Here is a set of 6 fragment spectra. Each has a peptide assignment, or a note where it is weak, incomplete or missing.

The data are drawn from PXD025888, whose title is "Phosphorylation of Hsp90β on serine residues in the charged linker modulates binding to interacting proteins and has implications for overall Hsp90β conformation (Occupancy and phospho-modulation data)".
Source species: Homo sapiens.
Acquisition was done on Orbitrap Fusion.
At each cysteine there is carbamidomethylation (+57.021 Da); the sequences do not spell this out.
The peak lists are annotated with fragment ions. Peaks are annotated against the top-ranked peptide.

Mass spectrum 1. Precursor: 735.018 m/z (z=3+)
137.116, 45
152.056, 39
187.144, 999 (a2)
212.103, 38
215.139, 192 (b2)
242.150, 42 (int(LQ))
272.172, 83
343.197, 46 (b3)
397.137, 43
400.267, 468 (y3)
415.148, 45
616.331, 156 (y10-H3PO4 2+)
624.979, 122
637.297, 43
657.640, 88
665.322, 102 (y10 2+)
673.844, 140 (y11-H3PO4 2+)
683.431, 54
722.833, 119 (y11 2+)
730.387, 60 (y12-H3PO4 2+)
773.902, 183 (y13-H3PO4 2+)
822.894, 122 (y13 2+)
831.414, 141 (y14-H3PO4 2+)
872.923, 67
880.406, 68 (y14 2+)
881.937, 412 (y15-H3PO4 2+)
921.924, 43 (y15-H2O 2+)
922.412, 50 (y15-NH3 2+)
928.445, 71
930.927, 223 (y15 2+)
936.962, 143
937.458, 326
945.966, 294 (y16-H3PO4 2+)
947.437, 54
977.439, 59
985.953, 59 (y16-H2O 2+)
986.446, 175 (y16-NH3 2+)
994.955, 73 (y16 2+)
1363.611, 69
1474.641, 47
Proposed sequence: TLQTDSIDSFETQRT(+79.97)PRK - likely, 65%; TLQTDSIDS(+79.97)FETQRTPRK - unlikely, 25%; TLQTDSIDSFET(+79.97)QRTPRK - unlikely, 5%
Observed mass: 2202.032 Da

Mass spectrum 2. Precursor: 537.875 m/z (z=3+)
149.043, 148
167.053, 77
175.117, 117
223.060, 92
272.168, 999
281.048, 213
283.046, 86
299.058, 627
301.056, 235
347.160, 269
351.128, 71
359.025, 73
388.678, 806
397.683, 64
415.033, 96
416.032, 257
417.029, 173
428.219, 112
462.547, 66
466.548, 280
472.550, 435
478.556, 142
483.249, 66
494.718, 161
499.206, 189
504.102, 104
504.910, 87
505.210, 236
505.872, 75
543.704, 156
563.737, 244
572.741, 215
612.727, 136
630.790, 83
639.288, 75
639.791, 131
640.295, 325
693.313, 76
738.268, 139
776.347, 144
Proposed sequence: not identified
Observed mass: 1610.603 Da

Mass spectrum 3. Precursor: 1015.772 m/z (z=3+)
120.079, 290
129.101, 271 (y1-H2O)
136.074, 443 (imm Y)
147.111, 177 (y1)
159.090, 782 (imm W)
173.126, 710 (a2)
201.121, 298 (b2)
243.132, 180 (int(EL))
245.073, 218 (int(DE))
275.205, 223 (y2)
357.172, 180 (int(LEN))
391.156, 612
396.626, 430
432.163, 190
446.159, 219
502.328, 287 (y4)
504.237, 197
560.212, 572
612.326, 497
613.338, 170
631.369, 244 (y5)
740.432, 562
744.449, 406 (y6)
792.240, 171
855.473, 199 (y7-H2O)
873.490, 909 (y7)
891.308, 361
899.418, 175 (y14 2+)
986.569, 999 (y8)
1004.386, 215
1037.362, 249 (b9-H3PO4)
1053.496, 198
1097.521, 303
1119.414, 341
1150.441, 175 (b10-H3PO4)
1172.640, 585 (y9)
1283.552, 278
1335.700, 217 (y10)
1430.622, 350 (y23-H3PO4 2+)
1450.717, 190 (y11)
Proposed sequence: SIS(+79.97)QDS(+79.97)LDELSMEDYWIELENIKK - probable, 85%
Modified residues: phosphorylation on S3 and phosphorylation on S6
Calculated mass: 3044.3015 Da
Bonds covered: 12 of 23
Observed mass: 3044.294 Da

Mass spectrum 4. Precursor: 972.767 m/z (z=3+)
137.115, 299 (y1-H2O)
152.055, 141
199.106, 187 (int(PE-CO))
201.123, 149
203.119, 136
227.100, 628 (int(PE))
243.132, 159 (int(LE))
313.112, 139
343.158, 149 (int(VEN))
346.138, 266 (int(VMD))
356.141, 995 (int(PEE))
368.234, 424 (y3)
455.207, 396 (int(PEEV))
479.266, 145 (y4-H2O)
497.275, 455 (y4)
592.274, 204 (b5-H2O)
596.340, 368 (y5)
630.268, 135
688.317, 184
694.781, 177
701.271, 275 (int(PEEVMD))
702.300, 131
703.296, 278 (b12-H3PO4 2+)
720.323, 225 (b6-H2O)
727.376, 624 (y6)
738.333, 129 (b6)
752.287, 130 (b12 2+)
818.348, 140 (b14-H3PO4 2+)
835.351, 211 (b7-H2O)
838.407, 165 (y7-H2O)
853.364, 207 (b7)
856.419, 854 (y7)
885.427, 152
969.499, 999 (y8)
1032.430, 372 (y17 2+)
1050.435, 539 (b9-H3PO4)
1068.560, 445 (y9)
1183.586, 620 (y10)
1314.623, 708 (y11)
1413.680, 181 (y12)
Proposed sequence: ESEK(+8.01)QQDS(+79.97)QPEEVMDVLEMVENVK(+8.01) - confident, 98%
Modified residues: a heavy SILAC label on K4, phosphorylation on S8 and a heavy SILAC label on K24
Calculated mass: 2915.2788 Da
Bonds covered: 12 of 23
Observed mass: 2915.279 Da

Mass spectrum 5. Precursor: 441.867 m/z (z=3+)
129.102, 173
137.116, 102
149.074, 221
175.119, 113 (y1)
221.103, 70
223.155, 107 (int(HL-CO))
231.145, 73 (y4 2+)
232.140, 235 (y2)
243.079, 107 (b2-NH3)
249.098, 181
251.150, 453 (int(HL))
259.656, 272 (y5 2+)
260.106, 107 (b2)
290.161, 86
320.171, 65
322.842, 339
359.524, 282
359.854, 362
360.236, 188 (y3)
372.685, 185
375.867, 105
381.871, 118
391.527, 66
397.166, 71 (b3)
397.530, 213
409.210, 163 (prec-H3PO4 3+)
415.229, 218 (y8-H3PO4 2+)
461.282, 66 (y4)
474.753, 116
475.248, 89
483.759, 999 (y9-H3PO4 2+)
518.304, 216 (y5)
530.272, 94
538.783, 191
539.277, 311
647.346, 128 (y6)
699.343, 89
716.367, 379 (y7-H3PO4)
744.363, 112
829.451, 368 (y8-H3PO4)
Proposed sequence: MQHLS(+79.97)EGTKGR - confident, 99%
Modified residues: phosphorylation on S5
Calculated mass: 1322.5802 Da
Bonds covered: 8 of 10
Observed mass: 1322.579 Da

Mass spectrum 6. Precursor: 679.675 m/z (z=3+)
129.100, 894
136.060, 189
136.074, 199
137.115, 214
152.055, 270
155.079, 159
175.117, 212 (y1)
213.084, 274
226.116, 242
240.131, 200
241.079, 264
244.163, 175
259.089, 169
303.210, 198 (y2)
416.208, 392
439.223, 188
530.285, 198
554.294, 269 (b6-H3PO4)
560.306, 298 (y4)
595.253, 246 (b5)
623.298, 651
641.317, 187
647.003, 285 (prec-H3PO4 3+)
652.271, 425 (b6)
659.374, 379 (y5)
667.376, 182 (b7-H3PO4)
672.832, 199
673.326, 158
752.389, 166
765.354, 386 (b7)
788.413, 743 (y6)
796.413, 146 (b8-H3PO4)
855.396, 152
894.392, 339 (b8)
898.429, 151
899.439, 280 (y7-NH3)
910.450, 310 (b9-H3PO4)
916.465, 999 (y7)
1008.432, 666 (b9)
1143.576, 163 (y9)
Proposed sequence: RS(+79.97)SAIGIENIQEVQEKR - possible, 50%; RSS(+79.97)AIGIENIQEVQEKR - possible, 45%
Observed mass: 2036.003 Da